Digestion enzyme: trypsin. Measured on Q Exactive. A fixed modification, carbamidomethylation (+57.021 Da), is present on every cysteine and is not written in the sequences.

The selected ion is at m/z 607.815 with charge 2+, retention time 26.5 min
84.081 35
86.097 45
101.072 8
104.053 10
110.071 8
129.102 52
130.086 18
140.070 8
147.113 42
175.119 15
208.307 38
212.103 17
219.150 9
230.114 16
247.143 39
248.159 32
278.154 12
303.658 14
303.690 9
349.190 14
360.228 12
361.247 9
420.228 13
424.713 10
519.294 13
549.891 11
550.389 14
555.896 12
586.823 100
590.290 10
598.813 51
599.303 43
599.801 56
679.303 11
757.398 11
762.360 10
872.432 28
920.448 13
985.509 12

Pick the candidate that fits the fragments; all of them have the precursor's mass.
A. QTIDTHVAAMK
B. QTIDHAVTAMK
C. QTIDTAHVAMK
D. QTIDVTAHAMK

Choice A, QTIDTHVAAMK.

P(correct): 99%
Explained peaks:
  84.081 imm. K-NH3
  86.097 imm. L/I
  101.072 a(1)
  104.053 imm. M
  110.071 imm. H
  129.102 y(1)-H2O
  130.086 y(1)-NH3
  147.113 y(1)
  212.103 b(2)-H2O
  230.114 b(2)
  278.154 y(2)
  349.190 y(3)
  420.228 y(4)
  424.713 b(8)-H2O(2+)
  519.294 y(5)
  598.813 precursor-H2O(2+)
  599.303 precursor-NH3(2+)
  599.801 precursor-NH3(2+)+i
  679.303 b(6)-NH3
  757.398 y(7)
  872.432 y(8)
  920.448 b(9)-NH3
  985.509 y(9)